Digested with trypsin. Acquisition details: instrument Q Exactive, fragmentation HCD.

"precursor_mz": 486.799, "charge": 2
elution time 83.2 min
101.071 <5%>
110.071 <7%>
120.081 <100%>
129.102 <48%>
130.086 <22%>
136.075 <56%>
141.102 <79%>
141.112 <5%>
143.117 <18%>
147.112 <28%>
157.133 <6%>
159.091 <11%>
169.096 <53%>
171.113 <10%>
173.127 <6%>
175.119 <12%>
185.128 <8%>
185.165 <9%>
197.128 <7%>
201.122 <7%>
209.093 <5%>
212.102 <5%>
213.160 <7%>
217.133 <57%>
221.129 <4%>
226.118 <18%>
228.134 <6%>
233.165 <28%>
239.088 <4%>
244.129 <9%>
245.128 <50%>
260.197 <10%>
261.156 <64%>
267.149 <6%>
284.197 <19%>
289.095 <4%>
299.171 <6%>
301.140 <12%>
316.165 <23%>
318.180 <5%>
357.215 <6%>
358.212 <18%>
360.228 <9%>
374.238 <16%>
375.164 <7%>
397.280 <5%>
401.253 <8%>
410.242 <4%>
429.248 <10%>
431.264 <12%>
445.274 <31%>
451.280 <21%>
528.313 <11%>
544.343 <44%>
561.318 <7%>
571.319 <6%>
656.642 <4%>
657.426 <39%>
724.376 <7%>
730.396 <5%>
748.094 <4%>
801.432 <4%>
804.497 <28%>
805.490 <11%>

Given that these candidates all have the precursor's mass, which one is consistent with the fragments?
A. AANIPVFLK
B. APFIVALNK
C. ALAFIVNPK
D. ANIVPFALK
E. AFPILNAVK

(B)
Looking at matched b and y ions, we get 3 for A, 12 for B, 4 for C, 4 for D and 7 for E.

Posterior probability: 99%
Identified fragments: {"immonium F": 120.081, "y1-H2O+": 129.102, "y1-NH3+": 130.086, "a2+": 141.102, "internal VA-CO": 143.117, "y1+": 147.112, "internal AL-CO": 157.133, "b2+": 169.096, "internal VA": 171.113, "internal AL": 185.128, "internal IV-CO": 185.165, "internal IV": 213.160, "internal PF-CO": 217.133, "internal LN": 228.134, "y2-NH3+": 244.129, "internal PF": 245.128, "y2+": 261.156, "internal IVA": 284.197, "internal ALN": 299.171, "b3+": 316.165, "y3-NH3+": 357.215, "internal PFI": 358.212, "internal FIV": 360.228, "y3+": 374.238, "internal IVAL": 397.280, "a4+": 401.253, "b4+": 429.248, "internal FIVA": 431.264, "y4+": 445.274, "y8++": 451.280, "b5+": 528.313, "y5+": 544.343, "y6+": 657.426, "y7+": 804.497}